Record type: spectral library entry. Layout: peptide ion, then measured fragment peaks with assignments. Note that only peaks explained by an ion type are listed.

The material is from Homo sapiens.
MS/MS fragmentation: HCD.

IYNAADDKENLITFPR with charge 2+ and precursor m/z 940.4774
120.080 <13.0> imm. F
136.075 <67.3> imm. Y
158.092 <6.6> y1-NH3
175.119 <27.8> y1
186.086 <20.5> int(NA)
249.159 <70.2> a2
255.145 <27.4> y2-NH3
257.123 <19.4> int(NAA)
272.171 <86.0> y2
277.154 <38.8> b2
278.112 <25.8> int(YN)
349.147 <20.9> int(YNA)
372.150 <6.2> int(NAAD)
391.196 <63.6> b3
419.238 <56.8> y3
420.184 <19.6> int(YNAA)
462.232 <29.0> b4
505.273 <6.6> a5
520.286 <93.0> y4
533.269 <12.0> b5
559.320 <5.7> y9^2+
633.370 <64.6> y5
648.303 <5.5> b6
674.346 <15.3> y11^2+
709.862 <23.4> y12^2+
745.383 <19.2> y13^2+
745.878 <25.3> y13^2+ M+1
746.459 <30.4> y6
793.893 <18.6> y14-NH3^2+
802.405 <100.0> y14^2+
860.494 <64.7> y7
875.422 <6.7> y15-NH3^2+
883.936 <60.3> y15^2+
931.479 <16.8> prec-H2O^2+
931.970 <30.3> prec-NH3^2+
971.521 <4.9> y8-H2O
989.539 <84.4> y8
1020.458 <8.2> b9
1117.634 <61.4> y9
1232.664 <64.7> y10
1247.588 <11.8> b11
1330.668 <13.9> y11-NH3
1347.690 <85.4> y11
1401.696 <8.1> y12-NH3
1418.730 <89.3> y12
1489.759 <35.7> y13
1586.765 <7.7> y14-NH3
Reliability: 0.99

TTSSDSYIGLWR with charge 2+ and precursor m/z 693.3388
136.076 <22.3> imm. Y
143.118 <3.6> int(IG-CO)
147.077 <4.2> int(SS-CO)
157.061 <3.7> int(SS-H2O)
158.093 <3.6> y1-NH3
159.092 <7.2> imm. W
171.113 <3.3> int(IG)
175.072 <3.8> int(SS)
175.108 <62.7> a2
175.119 <26.7> y1
185.093 <32.8> b2-H2O
203.103 <41.5> b2
272.089 <7.9> int(SSD-H2O)
272.125 <23.5> b3-H2O
290.099 <5.2> int(SSD)
344.173 <6.8> y2-NH3
361.199 <17.1> y2
474.284 <7.3> y3
531.305 <60.6> y4
583.292 <4.5> y10-H2O^2+
644.389 <39.2> y5
807.453 <24.9> y6
894.485 <48.7> y7
1009.513 <33.1> y8
1078.535 <3.8> y9-H2O
1096.545 <39.4> y9
1165.568 <7.8> y10-H2O
1183.577 <100.0> y10
1284.621 <3.3> y11
Reliability: 0.99

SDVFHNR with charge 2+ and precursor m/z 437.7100
110.072 <11.7> imm. H
112.088 <3.0> imm. R-NH3
120.082 <16.8> imm. F
157.109 <1.8> y1-H2O
158.093 <3.5> y1-NH3
175.073 <13.2> a2
175.120 <32.7> y1
187.109 <8.3> int(DV-CO)
203.068 <24.2> b2
215.104 <1.4> int(DV)
219.151 <12.3> int(VF-CO)
247.145 <2.8> int(VF)
252.111 <6.5> int(HN)
257.141 <3.0> int(FH-CO)
272.137 <16.9> y2-NH3
274.141 <3.2> a3
284.126 <1.5> b3-H2O
285.136 <22.6> int(FH)
287.150 <13.5> y4^2+
289.164 <28.0> y2
302.137 <13.3> b3
336.685 <6.1> y5^2+
384.205 <4.6> int(VFH)
394.201 <1.4> y6^2+
399.179 <4.3> int(FHN)
408.212 <1.6> y3-H2O
409.196 <10.3> y3-NH3
426.224 <77.3> y3
555.280 <2.0> y4-H2O
556.267 <9.9> y4-NH3
573.293 <100.0> y4
655.337 <3.4> y5-NH3
672.362 <28.3> y5
787.386 <3.5> y6
Reliability: 0.90

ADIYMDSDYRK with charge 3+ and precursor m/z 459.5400
129.102 <5.1> y1-H2O
130.087 <1.9> y1-NH3
136.076 <80.1> imm. Y
147.113 <5.7> y1
159.077 <28.0> a2
187.072 <26.2> b2
201.124 <32.2> int(DI-CO)
229.119 <11.9> int(DI)
233.644 <4.8> y3^2+
247.075 <7.6> int(MD)
249.161 <39.3> int(IY-CO)
267.117 <47.2> int(YM-CO)
272.160 <1.6> a3
277.156 <18.6> int(IY)
295.111 <8.6> int(YM)
300.156 <6.0> b3
318.095 <1.1> int(DSD)
334.673 <12.6> y5^2+
392.184 <13.6> y6^2+
410.138 <4.9> int(YMD)
448.702 <5.8> y7-H2O^2+
457.706 <27.5> y7^2+
466.279 <58.2> y3
522.231 <1.4> int(SDYR)
523.223 <1.7> int(DIYM)
530.730 <2.2> y8-NH3^2+
539.239 <42.0> y8^2+
581.305 <11.9> y4
595.779 <7.3> y9^2+
596.282 <8.1> y9^2+ M+1
644.292 <1.4> y10-H2O^2+
653.292 <7.1> y10^2+
668.338 <41.2> y5
765.357 <8.3> y6-H2O
783.365 <100.0> y6
914.406 <67.0> y7
1077.469 <27.5> y8
Reliability: 0.90

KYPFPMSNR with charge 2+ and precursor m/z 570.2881
120.081 <3.5> imm. F
136.076 <11.9> imm. Y
175.120 <3.6> y1
217.134 <20.9> int(PF-CO)
233.129 <2.1> int(YP-CO)
245.129 <15.2> int(PF)
261.124 <3.1> int(YP)
274.156 <6.0> b2-H2O
275.138 <4.1> b2-NH3
292.166 <12.8> b2
302.648 <9.9> y5^2+
408.194 <2.5> int(YPF)
424.709 <9.6> y7^2+
506.241 <6.1> y8^2+
587.262 <3.3> y5-NH3
604.288 <55.4> y5
751.357 <9.2> y6
831.385 <2.6> y7-NH3
832.386 <2.6> y7-NH3 M+1
848.410 <100.0> y7
1011.474 <11.8> y8
Reliability: 0.99